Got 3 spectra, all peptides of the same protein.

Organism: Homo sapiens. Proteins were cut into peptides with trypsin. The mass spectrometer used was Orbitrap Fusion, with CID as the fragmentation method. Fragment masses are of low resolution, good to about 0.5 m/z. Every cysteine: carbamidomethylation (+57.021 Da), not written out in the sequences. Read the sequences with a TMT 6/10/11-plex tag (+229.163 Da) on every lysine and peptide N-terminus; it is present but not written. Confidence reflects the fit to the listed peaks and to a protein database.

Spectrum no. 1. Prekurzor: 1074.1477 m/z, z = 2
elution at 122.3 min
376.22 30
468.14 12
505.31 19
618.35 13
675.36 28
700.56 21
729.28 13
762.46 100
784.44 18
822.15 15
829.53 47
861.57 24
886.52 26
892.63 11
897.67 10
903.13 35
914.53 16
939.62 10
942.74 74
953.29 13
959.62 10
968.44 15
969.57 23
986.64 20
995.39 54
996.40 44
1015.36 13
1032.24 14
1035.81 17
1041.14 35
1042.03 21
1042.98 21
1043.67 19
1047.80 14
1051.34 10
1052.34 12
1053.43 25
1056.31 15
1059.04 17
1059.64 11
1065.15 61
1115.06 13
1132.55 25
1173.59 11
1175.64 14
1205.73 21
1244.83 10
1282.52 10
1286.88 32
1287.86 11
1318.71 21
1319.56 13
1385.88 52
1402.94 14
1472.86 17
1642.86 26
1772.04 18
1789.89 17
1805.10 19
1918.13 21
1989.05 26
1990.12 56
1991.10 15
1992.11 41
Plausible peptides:
1) LKELESQVSGLEK (confident)
Fragment assignments: 376.22 is y1 | 505.31 is y2 | 618.35 is y3 | 675.36 is y4 | 762.46 is y5 | 861.57 is y6 | 1205.73 is y9 | 1318.71 is y10 | 1805.10 is y12 | 903.13 is y12^2 | 700.56 is b2 | 829.53 is b3 | 942.74 is b4 | 1286.88 is b7 | 1385.88 is b8 | 1472.86 is b9 | 1642.86 is b11 | 822.15 is b11^2 | 1772.04 is b12 | 886.52 is b12^2 | 1059.64 is y8-NH3 | 1043.67 is a5 | 1065.15 is p-H2O^2 | 1287.86 is b7 M+1 | 1319.56 is y10 M+1

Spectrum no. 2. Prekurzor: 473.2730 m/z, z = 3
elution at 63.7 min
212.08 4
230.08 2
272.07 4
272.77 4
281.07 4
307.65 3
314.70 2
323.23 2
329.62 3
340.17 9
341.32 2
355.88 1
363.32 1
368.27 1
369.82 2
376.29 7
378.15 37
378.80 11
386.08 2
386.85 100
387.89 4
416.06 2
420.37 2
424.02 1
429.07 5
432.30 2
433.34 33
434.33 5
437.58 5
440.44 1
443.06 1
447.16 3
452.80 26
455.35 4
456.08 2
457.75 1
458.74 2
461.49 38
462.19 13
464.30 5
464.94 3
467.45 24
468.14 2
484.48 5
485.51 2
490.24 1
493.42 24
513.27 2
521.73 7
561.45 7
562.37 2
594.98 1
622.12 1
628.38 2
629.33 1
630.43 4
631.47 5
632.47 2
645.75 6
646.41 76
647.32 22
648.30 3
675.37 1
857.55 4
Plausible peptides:
1) VDTTPNQGK (confident)
Fragment assignments: 376.29 is y1 | 433.34 is y2 | 561.45 is y3 | 386.85 is y5^2 | 646.41 is b4 | 857.55 is b6 | 493.42 is b7^2 | 467.45 is p-H2O^3 | 434.33 is y2 M+1 | 562.37 is y3 M+1 | 647.32 is b4 M+1

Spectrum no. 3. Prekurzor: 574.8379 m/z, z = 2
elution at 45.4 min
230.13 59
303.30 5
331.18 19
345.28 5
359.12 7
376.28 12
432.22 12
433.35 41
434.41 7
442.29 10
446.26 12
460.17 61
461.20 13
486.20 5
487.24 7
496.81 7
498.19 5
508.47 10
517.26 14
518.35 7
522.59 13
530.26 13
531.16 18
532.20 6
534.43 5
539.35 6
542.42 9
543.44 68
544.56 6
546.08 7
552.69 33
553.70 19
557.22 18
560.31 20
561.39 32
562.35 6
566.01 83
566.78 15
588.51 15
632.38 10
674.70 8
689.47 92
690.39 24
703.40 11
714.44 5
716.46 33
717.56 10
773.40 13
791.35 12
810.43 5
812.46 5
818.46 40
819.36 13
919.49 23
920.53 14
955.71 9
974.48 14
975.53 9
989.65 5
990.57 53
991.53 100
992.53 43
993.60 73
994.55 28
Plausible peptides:
1) TEGAQGK (confident)
Fragment assignments: 376.28 is y1 | 433.35 is y2 | 561.39 is y3 | 632.38 is y4 | 689.47 is y5 | 345.28 is y5^2 | 818.46 is y6 | 331.18 is b1 | 460.17 is b2 | 517.26 is b3 | 716.46 is b5 | 773.40 is b6 | 543.44 is y3-H2O | 442.29 is b2-H2O | 303.30 is a1 | 432.22 is a2 | 566.01 is p-H2O^2 | 434.41 is y2 M+1 | 461.20 is b2 M+1 | 544.56 is y3-H2O M+1 | 562.35 is y3 M+1 | 690.39 is y5 M+1 | 717.56 is b5 M+1 | 819.36 is y6 M+1

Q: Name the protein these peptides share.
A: Ribosome-binding protein 1 (RRBP1, Q9P2E9).

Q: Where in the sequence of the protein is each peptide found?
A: VDTTPNQGK (272-280), TEGAQGK (522-528), LKELESQVSGLEK (989-1001).

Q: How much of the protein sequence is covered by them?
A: The sequence coverage is 29 of 1410 residues, equal to 2%.